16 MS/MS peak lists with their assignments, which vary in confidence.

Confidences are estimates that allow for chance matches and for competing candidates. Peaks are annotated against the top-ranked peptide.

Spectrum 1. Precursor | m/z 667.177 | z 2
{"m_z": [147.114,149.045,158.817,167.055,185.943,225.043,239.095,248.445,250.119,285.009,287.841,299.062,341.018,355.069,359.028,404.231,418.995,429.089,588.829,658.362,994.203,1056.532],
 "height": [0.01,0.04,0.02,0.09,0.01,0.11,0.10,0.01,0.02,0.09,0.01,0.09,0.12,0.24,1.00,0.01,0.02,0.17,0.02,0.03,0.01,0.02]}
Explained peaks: none
Best candidate: unknown

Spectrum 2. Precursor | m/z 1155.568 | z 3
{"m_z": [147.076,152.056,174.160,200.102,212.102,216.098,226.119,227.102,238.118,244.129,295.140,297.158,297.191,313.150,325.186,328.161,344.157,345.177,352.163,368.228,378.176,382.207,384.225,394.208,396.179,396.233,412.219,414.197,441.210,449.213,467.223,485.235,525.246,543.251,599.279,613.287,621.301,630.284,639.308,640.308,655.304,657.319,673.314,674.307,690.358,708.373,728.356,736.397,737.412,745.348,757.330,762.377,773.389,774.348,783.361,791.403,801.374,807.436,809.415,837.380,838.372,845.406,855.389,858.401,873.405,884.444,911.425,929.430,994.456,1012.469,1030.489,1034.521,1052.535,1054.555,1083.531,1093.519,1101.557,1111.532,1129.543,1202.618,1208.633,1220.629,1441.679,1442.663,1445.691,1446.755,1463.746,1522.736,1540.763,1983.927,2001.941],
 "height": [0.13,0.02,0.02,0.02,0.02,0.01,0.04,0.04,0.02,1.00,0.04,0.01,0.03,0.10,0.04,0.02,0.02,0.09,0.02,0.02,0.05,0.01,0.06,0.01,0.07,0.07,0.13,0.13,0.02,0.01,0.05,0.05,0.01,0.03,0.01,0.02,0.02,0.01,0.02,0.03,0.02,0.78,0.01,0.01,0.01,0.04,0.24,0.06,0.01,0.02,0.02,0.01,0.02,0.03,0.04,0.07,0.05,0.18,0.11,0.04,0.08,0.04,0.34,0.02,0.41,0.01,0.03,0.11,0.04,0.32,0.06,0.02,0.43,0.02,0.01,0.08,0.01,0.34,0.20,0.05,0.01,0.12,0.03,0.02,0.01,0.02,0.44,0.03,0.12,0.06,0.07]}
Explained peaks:
m/z 147.08: y1+ +Q
m/z 244.13: y2+ +P
m/z 345.18: y3+ +T
m/z 657.32: y7+
m/z 728.36: y8+ +A
m/z 884.44: y10+ +GV
m/z 1052.54: y12+ +PA
m/z 1208.63: y14+ +GV
m/z 1463.75: y17+ +PSA
m/z 200.10: b2+ +AQ
m/z 328.16: b3+ +Q
m/z 543.25: b5+ +SQ
m/z 630.28: b6+ +S
m/z 873.41: b9+ +SGV
m/z 2001.94: b21+
m/z 226.12: y2-H2O+
m/z 227.10: y2-NH3+
m/z 485.24: y5-H2O+
m/z 639.31: y7-H2O+
m/z 809.42: y9-H2O+
m/z 1034.52: y12-H2O+
m/z 525.25: b5-H2O+
m/z 855.39: b9-H2O+
m/z 1983.93: b21-H2O+
m/z 845.41: a9+
m/z 212.10: internal-PGG
m/z 216.10: internal-QS
m/z 313.15: internal-PSAG
m/z 325.19: internal-AGVP
m/z 344.16: internal-QQS
m/z 412.22: internal-PSAGV
m/z 414.20: internal-PGGTT
Best candidate: AQQSQSSGVPGTNTTTQGATVPSAGVPAGVAPGGTTPQ
Certainty: 90%

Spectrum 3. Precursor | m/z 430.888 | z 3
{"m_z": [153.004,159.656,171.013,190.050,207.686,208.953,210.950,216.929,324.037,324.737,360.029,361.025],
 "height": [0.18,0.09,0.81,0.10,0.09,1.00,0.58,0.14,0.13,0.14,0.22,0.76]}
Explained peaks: none
Best candidate: no peptide assigned

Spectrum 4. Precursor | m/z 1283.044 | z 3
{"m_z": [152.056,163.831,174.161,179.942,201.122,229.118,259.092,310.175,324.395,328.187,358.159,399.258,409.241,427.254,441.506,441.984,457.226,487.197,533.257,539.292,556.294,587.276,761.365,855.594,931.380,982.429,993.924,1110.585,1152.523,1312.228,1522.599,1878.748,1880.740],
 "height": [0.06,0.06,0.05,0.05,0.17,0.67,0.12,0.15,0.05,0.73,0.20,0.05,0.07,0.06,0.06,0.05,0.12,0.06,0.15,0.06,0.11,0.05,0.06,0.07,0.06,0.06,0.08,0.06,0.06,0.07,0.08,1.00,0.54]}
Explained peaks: none
Best candidate: unidentified

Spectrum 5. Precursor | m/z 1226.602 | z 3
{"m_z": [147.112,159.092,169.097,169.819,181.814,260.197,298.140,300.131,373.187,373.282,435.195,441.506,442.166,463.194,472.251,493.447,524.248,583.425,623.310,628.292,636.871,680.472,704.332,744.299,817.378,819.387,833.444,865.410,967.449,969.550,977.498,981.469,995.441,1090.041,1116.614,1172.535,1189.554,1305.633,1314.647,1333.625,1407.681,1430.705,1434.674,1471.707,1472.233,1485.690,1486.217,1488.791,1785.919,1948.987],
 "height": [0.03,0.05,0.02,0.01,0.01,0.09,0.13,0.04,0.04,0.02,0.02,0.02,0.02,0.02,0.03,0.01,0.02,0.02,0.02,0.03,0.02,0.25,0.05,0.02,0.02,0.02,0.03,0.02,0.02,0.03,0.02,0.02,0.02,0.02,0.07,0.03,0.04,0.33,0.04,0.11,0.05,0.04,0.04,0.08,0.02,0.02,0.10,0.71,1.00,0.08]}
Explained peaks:
m/z 147.11: y1+ +K
m/z 260.20: y2+ +L
m/z 373.28: y3+ +I
m/z 583.43: y5+ +PL
m/z 680.47: y6+ +P
m/z 969.55: y8+ +C[+57.0215]E
m/z 1116.61: y9+ +F
m/z 1488.79: y12+ +PFQ
m/z 1785.92: y15+ +PAE
m/z 1948.99: y16+ +Y
m/z 704.33: b6+
m/z 1189.55: b10+
m/z 1430.71: b13+ +AAV
m/z 524.25: b5-NH3+
m/z 1172.54: b10-NH3+
m/z 169.10: internal-PA
m/z 298.14: internal-PAE
m/z 300.13: internal-GNQ
m/z 373.19: internal-PFQ
m/z 463.19: internal-GNQY
Best candidate: GLQQNYQDEIAAVGNQYPAEPFQFC[+57.0215]EPPLILK
Certainty: 90%

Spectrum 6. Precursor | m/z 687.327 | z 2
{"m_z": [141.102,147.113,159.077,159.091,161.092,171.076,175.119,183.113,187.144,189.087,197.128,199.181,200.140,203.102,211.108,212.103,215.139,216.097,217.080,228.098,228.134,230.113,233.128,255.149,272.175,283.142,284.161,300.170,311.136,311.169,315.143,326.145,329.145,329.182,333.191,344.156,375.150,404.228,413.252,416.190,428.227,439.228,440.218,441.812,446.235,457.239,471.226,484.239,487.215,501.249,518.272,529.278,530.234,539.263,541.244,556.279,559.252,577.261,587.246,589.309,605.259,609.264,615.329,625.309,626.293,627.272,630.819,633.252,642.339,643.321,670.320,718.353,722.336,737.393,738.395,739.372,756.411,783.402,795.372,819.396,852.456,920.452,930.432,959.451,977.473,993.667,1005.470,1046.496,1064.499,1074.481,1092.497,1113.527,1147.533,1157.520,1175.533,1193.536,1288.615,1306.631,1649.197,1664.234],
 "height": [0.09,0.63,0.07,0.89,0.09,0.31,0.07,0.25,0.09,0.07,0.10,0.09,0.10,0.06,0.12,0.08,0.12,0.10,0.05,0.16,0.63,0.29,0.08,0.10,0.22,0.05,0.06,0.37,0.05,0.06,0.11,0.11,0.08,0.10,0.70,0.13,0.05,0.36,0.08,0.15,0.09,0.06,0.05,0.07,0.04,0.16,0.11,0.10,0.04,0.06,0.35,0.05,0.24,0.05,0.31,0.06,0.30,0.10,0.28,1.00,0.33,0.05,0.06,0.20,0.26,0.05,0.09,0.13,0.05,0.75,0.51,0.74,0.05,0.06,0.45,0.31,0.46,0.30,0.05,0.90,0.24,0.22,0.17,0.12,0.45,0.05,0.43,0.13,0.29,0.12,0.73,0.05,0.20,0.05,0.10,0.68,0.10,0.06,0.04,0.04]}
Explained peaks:
m/z 147.11: y1+ +K
m/z 446.24: y4+ +NQG
m/z 977.47: y9+
m/z 189.09: b2+ +TS
m/z 326.15: b3+ +H
m/z 428.23: y4-H2O+
m/z 959.45: y9-H2O+
m/z 171.08: b2-H2O+
m/z 161.09: a2+
Best candidate: TSHAAAIM[+15.9949]ENQGK
Certainty: 35%

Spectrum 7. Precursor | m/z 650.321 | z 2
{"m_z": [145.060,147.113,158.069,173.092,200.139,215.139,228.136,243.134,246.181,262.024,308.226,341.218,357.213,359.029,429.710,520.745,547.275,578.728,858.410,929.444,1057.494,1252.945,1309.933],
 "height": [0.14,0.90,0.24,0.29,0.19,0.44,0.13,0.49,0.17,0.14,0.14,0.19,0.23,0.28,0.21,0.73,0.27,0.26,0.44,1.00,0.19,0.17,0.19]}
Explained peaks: none
Best candidate: no reliable match

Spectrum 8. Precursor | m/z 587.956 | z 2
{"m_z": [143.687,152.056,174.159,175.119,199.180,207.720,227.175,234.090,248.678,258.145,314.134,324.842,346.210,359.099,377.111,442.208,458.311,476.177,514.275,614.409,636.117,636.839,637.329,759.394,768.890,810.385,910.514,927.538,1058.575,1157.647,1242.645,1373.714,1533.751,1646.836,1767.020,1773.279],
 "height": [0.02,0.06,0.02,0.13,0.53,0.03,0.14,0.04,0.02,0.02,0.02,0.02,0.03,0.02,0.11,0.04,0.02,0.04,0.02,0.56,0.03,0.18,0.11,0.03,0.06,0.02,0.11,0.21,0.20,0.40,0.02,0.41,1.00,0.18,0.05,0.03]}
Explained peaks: none
Best candidate: unidentified

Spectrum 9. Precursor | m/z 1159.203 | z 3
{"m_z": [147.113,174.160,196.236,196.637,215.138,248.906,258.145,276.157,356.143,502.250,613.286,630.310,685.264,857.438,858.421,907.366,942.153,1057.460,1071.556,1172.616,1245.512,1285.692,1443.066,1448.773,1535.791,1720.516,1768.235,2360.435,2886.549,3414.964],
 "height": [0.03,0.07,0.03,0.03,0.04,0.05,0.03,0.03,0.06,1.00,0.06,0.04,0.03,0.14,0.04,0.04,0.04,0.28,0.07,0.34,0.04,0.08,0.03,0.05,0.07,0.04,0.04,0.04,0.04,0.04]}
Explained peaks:
m/z 147.11: y1+ +K
m/z 276.16: y2+ +E
m/z 502.25: y4+ +PE
m/z 630.31: y5+ +Q
m/z 857.44: y7+ +NL
m/z 1071.56: y9+ +TI
m/z 1172.62: y10+ +T
m/z 1285.69: y11+ +L
m/z 1448.77: y12+ +Y
m/z 1535.79: y13+ +S
m/z 1057.46: b9+
m/z 258.15: y2-H2O+
m/z 613.29: y5-NH3+
m/z 215.14: internal-LT
m/z 356.14: internal-PEE
m/z 685.26: internal-PPC[+57.0215]TND
Best candidate: FGLTEDQHEPPC[+57.0215]TNDAQSYLTTINLQPEEK
Certainty: 90%

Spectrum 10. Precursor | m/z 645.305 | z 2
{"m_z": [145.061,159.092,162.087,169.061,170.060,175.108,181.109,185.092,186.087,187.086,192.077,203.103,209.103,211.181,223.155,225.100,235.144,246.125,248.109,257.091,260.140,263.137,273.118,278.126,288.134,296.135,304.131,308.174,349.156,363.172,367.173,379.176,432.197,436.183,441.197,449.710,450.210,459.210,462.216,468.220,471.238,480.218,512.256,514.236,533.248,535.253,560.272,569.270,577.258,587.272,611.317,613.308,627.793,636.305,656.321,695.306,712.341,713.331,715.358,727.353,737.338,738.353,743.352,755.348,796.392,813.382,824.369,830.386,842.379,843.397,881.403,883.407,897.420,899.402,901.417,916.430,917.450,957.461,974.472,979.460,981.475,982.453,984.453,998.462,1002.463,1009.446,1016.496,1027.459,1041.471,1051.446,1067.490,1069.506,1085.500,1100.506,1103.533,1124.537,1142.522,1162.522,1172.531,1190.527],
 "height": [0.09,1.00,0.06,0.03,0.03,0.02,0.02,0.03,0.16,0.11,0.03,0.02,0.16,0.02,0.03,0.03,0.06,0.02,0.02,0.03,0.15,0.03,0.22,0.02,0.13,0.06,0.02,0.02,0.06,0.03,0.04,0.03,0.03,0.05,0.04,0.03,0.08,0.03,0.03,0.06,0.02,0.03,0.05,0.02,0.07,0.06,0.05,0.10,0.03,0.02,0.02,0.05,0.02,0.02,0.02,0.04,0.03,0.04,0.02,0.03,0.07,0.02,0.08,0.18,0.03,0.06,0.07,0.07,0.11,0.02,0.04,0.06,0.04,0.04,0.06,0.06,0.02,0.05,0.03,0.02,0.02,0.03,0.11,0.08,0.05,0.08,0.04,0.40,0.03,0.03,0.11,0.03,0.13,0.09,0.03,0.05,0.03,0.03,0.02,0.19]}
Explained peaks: none
Best candidate: not identified

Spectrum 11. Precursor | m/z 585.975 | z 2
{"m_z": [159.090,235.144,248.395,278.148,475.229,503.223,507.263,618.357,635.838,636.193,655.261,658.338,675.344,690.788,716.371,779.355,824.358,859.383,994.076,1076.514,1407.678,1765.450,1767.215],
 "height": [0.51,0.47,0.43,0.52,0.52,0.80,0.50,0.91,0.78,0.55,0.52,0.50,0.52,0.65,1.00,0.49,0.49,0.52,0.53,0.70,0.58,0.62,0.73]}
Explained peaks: none
Best candidate: unidentified

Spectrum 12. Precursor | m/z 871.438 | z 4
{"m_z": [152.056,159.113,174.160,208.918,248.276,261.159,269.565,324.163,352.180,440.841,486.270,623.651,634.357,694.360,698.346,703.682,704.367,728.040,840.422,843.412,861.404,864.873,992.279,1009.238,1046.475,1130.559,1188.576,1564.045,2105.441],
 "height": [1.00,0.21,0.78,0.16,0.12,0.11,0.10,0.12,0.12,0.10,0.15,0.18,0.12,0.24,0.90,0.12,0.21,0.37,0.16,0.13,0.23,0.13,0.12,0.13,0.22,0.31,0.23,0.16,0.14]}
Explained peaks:
m/z 486.27: y4+
m/z 698.35: y6+ +PD
m/z 861.40: y7+ +Y
m/z 1046.48: y9+ +AN
m/z 1188.58: y11+ +AA
m/z 728.04: b23+++
m/z 843.41: y7-H2O+
m/z 159.11: a2+
Best candidate: VSPDGNLTEIVVPSGAHGSHVAGIAAANYPDNPQK
Certainty: 60%

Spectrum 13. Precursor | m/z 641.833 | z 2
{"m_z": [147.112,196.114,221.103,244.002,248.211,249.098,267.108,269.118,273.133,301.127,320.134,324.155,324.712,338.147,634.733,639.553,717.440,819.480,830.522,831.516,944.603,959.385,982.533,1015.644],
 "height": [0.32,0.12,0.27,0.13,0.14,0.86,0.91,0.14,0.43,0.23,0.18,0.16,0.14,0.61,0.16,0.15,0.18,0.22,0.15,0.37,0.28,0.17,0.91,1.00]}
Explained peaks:
m/z 819.48: y7+
m/z 982.53: y8+ +Y
m/z 301.13: b2+ +HY
m/z 273.13: a2+
Best candidate: HYYSIPIAYR
Certainty: 55%

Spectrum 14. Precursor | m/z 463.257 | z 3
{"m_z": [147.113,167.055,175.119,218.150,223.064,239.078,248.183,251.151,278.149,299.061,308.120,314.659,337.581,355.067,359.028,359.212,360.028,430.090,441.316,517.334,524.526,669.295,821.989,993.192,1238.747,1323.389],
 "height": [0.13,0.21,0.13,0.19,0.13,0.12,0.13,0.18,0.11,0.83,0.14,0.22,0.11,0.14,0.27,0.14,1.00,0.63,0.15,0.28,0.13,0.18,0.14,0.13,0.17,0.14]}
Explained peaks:
m/z 147.11: y1+ +K
m/z 218.15: y2+ +A
m/z 517.33: y5+ +VSI
m/z 251.15: b2+ +HL
m/z 669.30: b6-H2O+
Best candidate: HLDYASALVSIAK
Certainty: 80%

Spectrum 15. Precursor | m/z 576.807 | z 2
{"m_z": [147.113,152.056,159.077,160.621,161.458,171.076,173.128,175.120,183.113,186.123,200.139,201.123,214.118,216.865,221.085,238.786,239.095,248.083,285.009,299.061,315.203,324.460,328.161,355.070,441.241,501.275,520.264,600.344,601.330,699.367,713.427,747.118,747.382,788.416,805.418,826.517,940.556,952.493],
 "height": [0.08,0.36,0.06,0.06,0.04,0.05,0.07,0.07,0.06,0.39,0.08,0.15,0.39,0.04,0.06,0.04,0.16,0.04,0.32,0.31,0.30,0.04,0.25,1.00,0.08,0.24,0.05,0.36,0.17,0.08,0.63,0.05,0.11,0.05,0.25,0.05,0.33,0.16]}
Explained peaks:
m/z 147.11: y1+ +K
m/z 315.20: y3+ +PA
m/z 601.33: y7+
m/z 805.42: y9+ +GF
m/z 952.49: y10+ +F
m/z 201.12: b2+ +VT
m/z 200.14: y2-H2O+
m/z 183.11: b2-H2O+
m/z 173.13: a2+
Best candidate: VTFGFGASAPAK
Certainty: 90%

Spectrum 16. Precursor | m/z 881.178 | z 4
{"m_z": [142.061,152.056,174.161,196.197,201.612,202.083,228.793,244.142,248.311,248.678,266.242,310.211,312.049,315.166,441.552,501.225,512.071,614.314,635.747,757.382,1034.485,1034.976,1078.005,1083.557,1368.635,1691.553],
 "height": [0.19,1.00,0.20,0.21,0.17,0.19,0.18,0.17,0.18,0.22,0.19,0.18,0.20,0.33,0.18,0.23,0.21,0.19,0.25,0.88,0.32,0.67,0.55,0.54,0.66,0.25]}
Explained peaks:
m/z 757.38: y6+
m/z 1368.64: y11+
m/z 1034.49: y17++
m/z 1078.01: y18++ +S
m/z 202.08: b2+ +NS
m/z 315.17: b3+ +L
m/z 501.23: b5+ +GE
m/z 614.31: b6+ +L
m/z 310.21: internal-PLV
Best candidate: NSLGELPLVDSELSGQEEQKPEEQQPEQQQK
Certainty: 90%

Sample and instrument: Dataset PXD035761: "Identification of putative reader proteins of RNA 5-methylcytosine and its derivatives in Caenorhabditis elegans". Organism: Caenorhabditis elegans. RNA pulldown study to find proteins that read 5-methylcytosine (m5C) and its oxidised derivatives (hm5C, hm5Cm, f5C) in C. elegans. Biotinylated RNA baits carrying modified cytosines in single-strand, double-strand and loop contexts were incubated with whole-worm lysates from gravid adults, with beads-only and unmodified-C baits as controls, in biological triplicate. Proteolysis: trypsin. The peptides were measured on Q Exactive. The peak lists were processed by MaxQuant, which moves fragments of known charge to their 1+ m/z.